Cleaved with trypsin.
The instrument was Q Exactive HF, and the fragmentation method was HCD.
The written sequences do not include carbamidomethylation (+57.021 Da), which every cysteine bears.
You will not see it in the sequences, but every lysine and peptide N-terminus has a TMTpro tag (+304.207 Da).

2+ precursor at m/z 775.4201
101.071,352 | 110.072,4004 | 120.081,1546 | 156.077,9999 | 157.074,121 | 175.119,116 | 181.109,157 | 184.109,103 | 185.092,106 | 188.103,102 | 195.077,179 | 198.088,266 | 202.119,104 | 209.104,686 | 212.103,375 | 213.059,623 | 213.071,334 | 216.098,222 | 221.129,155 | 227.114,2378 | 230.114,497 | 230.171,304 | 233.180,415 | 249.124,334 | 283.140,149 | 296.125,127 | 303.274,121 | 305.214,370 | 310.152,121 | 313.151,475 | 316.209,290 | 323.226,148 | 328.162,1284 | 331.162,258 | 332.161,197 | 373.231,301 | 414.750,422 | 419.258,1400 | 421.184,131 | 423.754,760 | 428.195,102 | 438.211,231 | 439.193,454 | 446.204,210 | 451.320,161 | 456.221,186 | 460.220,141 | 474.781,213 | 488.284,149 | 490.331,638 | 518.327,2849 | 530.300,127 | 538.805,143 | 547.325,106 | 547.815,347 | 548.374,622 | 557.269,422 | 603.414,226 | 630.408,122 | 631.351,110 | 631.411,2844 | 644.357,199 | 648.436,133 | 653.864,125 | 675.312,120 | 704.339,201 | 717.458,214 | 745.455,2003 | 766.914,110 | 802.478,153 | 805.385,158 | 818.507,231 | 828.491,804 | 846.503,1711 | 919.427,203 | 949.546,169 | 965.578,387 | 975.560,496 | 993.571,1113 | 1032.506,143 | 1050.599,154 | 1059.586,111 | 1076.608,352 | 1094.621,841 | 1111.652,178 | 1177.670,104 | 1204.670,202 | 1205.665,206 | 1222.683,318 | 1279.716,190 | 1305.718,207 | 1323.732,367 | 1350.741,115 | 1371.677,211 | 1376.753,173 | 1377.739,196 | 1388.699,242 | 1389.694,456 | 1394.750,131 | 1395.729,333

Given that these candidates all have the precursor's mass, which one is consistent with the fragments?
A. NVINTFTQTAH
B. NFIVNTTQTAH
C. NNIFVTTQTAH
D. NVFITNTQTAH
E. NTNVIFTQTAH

A, which is NVINTFTQTAH. b and y ions with a match: 20 for A, 11 for B, 11 for C, 13 for D and 13 for E.

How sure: near certain, 99%
Peak labels:
156.08	y1
227.11	y2
328.16	y3
456.22	y4
557.27	y5
704.34	y6
805.39	y7
919.43	y8
460.22	y8++
1032.51	y9
419.26	b1
518.33	b2
631.41	b3
745.46	b4
846.50	b5
993.57	b6
1094.62	b7
1222.68	b8
1323.73	b9
1394.75	b10
209.10	y2-H2O
310.15	y3-H2O
438.21	y4-H2O
439.19	y4-NH3
828.49	b5-H2O
975.56	b6-H2O
1076.61	b7-H2O
1204.67	b8-H2O
1305.72	b9-H2O
1376.75	b10-H2O
1377.74	b10-NH3
490.33	a2
603.41	a3
717.46	a4
818.51	a5
965.58	a6
766.91	precursor-NH3++
188.10	NT-CO internal
198.09	NT-H2O internal
202.12	TQ-CO internal
212.10	TQ-H2O internal
216.10	NT internal
221.13	TF-CO internal
230.11	TQ internal
249.12	TF internal
313.15	TQT-H2O internal
331.16	TQT internal
101.07	imm(Q)
110.07	imm(H)
120.08	imm(F)
305.21	intact tag
1205.67	b8-H2O M+1